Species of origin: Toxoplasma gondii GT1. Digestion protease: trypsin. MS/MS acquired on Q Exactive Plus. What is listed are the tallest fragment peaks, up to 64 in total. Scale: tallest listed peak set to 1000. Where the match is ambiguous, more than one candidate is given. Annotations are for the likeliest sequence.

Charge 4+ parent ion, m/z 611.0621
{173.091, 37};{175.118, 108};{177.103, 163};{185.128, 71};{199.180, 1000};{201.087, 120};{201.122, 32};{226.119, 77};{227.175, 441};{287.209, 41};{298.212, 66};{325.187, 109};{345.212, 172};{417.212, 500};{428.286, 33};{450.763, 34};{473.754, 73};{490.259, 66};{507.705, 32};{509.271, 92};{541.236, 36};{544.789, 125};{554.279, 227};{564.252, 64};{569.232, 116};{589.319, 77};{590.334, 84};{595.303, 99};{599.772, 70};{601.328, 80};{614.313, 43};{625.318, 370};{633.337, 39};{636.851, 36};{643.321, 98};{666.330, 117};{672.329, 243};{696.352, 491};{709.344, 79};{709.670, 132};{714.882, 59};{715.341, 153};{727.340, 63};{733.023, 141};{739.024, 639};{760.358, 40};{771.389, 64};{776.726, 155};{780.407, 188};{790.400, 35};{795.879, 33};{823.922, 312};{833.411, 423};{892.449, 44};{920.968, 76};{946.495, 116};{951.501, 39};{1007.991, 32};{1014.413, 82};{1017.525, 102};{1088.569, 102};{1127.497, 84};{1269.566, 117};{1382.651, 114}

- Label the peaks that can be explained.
  a(2)+ = 199.180; y(23)+++ = 739.024; y(8)++ = 417.212; y(7)+ = 696.352; b(2)+ = 227.175; y(8)+ = 833.411; y(6)+ = 625.318; y(17)++ = 823.922; y(21)+++ = 672.329; y(5)+ = 554.279; y(16)++ = 780.407; y(24)+++ = 776.726; y(22)+++ = 715.341; y(11)++ = 544.789; internal AE = 201.087; y(9)+ = 946.495; y(1)+ = 175.118; y(11)+ = 1088.569; y(10)+ = 1017.525; y(18)+++ = 595.303; y(20)+++ = 643.321; y(10)++ = 509.271; y(19)++ = 920.968; y(9)++ = 473.754; internal LA = 185.128; b(3)+ = 298.212; y(18)++ = 892.449; y(19)+++ = 614.313; internal AE-CO = 173.091; y(13)++ = 636.851; y(21)++ = 1007.991

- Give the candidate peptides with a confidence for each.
  * LLAESSGHSGTEALAALHAAHGQGR | 99%

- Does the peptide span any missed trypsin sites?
  No, none.